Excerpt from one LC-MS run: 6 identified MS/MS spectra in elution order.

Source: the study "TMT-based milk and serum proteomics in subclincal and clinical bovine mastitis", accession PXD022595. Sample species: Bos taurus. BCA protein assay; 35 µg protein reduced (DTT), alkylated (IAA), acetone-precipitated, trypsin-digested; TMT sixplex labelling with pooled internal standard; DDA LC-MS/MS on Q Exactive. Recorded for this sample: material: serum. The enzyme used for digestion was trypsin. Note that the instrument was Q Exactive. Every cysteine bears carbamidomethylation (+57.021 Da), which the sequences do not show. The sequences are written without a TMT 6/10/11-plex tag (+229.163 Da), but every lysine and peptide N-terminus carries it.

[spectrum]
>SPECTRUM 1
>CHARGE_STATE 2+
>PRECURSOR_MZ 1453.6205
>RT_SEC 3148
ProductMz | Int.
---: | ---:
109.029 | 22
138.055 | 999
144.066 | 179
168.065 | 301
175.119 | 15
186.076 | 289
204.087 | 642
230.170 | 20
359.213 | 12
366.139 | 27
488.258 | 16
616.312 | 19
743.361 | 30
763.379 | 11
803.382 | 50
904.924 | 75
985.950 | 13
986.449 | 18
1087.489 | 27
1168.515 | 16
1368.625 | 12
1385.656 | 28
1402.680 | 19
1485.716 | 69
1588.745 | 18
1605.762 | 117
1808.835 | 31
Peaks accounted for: 175.119 [y1+]; 359.213 [b1+]; 488.258 [b2+]; 616.312 [b3+]; 763.379 [b4+]; 138.055 [ox HexNAc fragment]; 144.066 [ox HexNAc fragment]; 168.065 [ox HexNAc-2H2O]; 186.076 [ox HexNAc-H2O]; 204.087 [ox HexNAc]; 366.139 [ox HexHexNAc]; 803.382 [Y1++]; 904.924 [Y2++]; 985.950 [Y3++]; 1402.680 [Y0+]; 1605.762 [Y1+]; 1808.835 [Y2+]; 230.170 [tag ion]; 986.449 [Y3++ isotope]
Candidates, best first: {"EEQFN[+1501.5553]STYR as its M+2 isotope": 0.90}

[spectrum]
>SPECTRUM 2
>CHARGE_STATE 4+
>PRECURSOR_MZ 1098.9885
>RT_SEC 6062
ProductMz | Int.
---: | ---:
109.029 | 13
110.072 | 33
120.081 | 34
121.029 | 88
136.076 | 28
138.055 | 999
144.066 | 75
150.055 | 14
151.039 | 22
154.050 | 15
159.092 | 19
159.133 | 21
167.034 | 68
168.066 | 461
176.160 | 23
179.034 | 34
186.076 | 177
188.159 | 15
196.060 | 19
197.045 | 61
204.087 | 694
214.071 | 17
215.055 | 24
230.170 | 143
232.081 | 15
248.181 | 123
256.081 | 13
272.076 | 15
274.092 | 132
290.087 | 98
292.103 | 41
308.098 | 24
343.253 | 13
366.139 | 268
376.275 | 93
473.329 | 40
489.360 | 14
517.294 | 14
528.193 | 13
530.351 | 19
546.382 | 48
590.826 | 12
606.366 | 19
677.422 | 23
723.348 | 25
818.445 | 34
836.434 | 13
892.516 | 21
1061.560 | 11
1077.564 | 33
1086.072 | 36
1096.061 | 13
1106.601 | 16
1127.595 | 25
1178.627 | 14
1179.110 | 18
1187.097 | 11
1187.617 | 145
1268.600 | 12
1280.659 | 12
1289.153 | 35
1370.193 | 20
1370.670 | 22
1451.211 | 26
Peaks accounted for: 376.275 [y1+]; 489.360 [y2+]; 546.382 [y3+]; 677.422 [y4+]; 892.516 [y6+]; 723.348 [b4+]; 836.434 [b5+]; 138.055 [ox HexNAc fragment]; 144.066 [ox HexNAc fragment]; 168.066 [ox HexNAc-2H2O]; 186.076 [ox HexNAc-H2O]; 204.087 [ox HexNAc]; 274.092 [ox NeuAc-H2O]; 290.087 [ox NeuGc-H2O]; 292.103 [ox NeuAc]; 308.098 [ox NeuGc]; 366.139 [ox HexHexNAc]; 528.193 [ox Hex2HexNAc]; 1086.072 [Y0++]; 1187.617 [Y1++]; 1289.153 [Y2++]; 1370.193 [Y3++]; 1451.211 [Y4++]; 136.076 [Y immonium]; 230.170 [tag ion]
Candidates, best first: {"SNYELN[+2220.7674]DTLSQMGIK as its M+1 isotope": 0.90}

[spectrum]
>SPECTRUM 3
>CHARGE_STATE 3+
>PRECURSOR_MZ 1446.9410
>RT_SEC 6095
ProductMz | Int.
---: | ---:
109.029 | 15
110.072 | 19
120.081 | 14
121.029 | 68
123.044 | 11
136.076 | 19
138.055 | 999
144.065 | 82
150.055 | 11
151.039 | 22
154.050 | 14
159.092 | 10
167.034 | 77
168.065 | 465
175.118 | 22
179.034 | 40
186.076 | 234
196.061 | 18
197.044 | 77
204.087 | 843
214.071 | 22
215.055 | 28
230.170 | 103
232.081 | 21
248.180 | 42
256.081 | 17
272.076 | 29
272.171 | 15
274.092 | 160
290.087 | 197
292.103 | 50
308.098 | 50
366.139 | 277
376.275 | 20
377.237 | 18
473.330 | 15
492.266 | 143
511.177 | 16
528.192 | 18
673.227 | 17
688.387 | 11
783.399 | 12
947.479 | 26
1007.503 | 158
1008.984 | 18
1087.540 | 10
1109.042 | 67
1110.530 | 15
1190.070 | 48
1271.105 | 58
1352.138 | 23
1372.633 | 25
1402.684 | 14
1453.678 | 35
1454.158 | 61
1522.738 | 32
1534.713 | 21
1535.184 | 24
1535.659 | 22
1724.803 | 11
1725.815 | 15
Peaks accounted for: 175.118 [y1+]; 272.171 [y2+]; 377.237 [b1+]; 492.266 [b2+]; 688.387 [b4+]; 1522.738 [b12-NH3+]; 138.055 [ox HexNAc fragment]; 144.065 [ox HexNAc fragment]; 168.065 [ox HexNAc-2H2O]; 186.076 [ox HexNAc-H2O]; 204.087 [ox HexNAc]; 274.092 [ox NeuAc-H2O]; 290.087 [ox NeuGc-H2O]; 292.103 [ox NeuAc]; 308.098 [ox NeuGc]; 366.139 [ox HexHexNAc]; 528.192 [ox Hex2HexNAc]; 1007.503 [Y1++]; 1109.042 [Y2++]; 1190.070 [Y3++]; 1271.105 [Y4++]; 120.081 [F immonium]; 136.076 [Y immonium]; 230.170 [tag ion]
Candidates, best first: {"FDPVTGEVNSTYPR carrying about 2528 Da of N-glycan of unsettled composition": 0.90}

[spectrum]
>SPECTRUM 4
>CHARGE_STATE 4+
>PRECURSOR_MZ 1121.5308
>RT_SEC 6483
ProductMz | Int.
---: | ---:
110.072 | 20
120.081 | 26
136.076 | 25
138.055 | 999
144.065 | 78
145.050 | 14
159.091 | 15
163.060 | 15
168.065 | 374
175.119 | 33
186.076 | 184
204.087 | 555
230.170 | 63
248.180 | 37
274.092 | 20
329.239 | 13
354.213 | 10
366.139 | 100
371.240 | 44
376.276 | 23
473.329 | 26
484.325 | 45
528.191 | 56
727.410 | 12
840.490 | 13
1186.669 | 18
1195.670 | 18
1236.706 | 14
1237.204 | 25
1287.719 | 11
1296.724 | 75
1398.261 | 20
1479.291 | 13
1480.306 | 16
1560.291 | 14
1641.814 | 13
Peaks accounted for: 175.119 [y1+]; 371.240 [y3+]; 484.325 [y4+]; 727.410 [y6+]; 840.490 [y7+]; 329.239 [b1+]; 354.213 [y3-NH3+]; 138.055 [ox HexNAc fragment]; 144.065 [ox HexNAc fragment]; 168.065 [ox HexNAc-2H2O]; 186.076 [ox HexNAc-H2O]; 204.087 [ox HexNAc]; 366.139 [ox HexHexNAc]; 528.191 [ox Hex2HexNAc]; 1296.724 [Y1++]; 1398.261 [Y2++]; 1479.291 [Y3++]; 120.081 [F immonium]; 230.170 [tag ion]
Candidates, best first: {"VTNETLTLTFTVLQDIPVR carrying about 2093 Da of N-glycan of unsettled composition, taking the precursor as the M+1 isotope peak": 0.90}

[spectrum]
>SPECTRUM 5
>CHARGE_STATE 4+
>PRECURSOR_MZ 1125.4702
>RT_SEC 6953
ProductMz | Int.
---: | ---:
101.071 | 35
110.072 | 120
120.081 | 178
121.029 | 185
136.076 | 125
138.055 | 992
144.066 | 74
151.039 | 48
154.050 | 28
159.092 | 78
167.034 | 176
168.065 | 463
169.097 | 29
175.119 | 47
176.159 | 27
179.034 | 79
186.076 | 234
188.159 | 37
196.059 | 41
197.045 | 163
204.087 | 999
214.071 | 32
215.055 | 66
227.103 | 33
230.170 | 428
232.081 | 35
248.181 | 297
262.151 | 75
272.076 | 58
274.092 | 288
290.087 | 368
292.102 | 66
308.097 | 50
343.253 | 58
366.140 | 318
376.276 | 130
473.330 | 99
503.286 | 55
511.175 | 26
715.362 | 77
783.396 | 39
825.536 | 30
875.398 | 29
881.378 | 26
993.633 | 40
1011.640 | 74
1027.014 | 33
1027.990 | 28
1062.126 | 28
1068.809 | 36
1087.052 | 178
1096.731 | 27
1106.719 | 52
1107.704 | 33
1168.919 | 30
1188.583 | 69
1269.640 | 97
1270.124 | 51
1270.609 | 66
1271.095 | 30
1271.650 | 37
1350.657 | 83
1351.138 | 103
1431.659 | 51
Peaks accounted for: 175.119 [y1+]; 262.151 [y2+]; 343.253 [b1+]; 503.286 [b2+]; 715.362 [b4+]; 875.398 [b5+]; 1269.640 [b9+]; 138.055 [ox HexNAc fragment]; 144.066 [ox HexNAc fragment]; 168.065 [ox HexNAc-2H2O]; 186.076 [ox HexNAc-H2O]; 204.087 [ox HexNAc]; 274.092 [ox NeuAc-H2O]; 290.087 [ox NeuGc-H2O]; 292.102 [ox NeuAc]; 308.097 [ox NeuGc]; 366.140 [ox HexHexNAc]; 1087.052 [Y1++]; 1188.583 [Y2++]; 1350.657 [Y4++]; 1431.659 [Y5++]; 169.097 [int(AP)]; 230.170 [tag ion]
Candidates, best first: {"LCPDCPLLAPLN[+2527.8577]DSR as its M+1 isotope": 0.90}

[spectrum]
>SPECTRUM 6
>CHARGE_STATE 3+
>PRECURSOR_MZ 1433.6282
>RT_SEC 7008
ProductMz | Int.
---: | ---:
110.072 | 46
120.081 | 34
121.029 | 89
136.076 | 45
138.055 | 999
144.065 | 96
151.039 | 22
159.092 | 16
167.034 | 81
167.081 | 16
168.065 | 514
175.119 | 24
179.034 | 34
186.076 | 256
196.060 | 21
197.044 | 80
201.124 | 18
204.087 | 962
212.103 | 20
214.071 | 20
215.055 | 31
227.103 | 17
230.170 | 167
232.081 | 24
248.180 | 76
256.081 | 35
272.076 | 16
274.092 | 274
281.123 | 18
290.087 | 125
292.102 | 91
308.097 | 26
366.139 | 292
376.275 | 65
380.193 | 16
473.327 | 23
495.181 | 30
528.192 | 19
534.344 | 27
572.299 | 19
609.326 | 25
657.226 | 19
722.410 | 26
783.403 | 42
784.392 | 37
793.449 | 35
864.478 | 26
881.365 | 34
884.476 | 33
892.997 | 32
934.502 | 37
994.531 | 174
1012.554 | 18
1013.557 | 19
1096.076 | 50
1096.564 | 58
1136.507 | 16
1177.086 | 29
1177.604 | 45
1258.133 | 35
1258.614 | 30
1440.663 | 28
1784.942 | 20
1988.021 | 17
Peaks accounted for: 376.275 [y1+]; 534.344 [y3+]; 609.326 [b3+]; 722.410 [b4+]; 793.449 [b5+]; 864.478 [b6+]; 138.055 [ox HexNAc fragment]; 144.065 [ox HexNAc fragment]; 168.065 [ox HexNAc-2H2O]; 186.076 [ox HexNAc-H2O]; 204.087 [ox HexNAc]; 274.092 [ox NeuAc-H2O]; 290.087 [ox NeuGc-H2O]; 292.102 [ox NeuAc]; 308.097 [ox NeuGc]; 366.139 [ox HexHexNAc]; 528.192 [ox Hex2HexNAc]; 892.997 [Y0++]; 994.531 [Y1++]; 1096.076 [Y2++]; 1177.086 [Y3++]; 1258.133 [Y4++]; 120.081 [F immonium]; 159.092 [W immonium]; 230.170 [tag ion]
Candidates, best first: {"TFMLAASWN[+2511.8628]GTK as its M+2 isotope": 0.90}